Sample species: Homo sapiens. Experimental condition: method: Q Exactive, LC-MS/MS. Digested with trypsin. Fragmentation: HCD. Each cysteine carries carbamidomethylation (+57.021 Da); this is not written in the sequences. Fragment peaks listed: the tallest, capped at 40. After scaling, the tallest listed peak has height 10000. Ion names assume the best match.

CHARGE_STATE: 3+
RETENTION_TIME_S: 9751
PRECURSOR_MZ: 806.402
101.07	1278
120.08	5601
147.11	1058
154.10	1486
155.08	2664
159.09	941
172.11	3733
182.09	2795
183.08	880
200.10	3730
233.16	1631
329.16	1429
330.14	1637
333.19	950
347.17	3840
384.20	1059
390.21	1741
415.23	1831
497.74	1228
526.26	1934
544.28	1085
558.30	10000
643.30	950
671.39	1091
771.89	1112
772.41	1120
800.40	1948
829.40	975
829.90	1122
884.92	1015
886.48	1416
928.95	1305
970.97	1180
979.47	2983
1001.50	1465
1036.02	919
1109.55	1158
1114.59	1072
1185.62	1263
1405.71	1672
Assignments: 558.30 = y5, 120.08 = F immonium, 347.17 = b3, 172.11 = a2, 200.10 = b2, 979.47 = y18^2+, 182.09 = b2-18, 800.40 = precursor-18^3+, 390.21 = y3, 1405.71 = y13, 330.14 = b3-17, 1001.50 = y9, 329.16 = b3-18, 886.48 = y8, 928.95 = y17^2+, 101.07 = a1, 1185.62 = y11, 497.74 = b9-18^2+, 970.97 = y18-17^2+, 1109.55 = y20^2+, 829.90 = y15^2+ 13C, 771.89 = y14^2+, 671.39 = y6, 544.28 = b5-17, 1114.59 = y10, 147.11 = y1, 884.92 = y16-17^2+, 829.40 = y15^2+, 333.19 = y2, 643.30 = b12-18^2+, 159.09 = W immonium, 1036.02 = y19^2+, 183.08 = b2-17
Leading candidate: QAFITAQN[+0.9840]HGYALDNTLPAGWK
ID confidence: probable
Also possible: QAFITAQ[+0.9840]NHGYALDNTLPAGWK (unlikely)
Positional isomers that this scan does not fully resolve.
Formula: C110H161N29O33
Theoretical neutral mass: 2416.1812 Da
Matched intensity: 85%
Cleavages seen: 16 of 21
Measured neutral mass: 2416.184 Da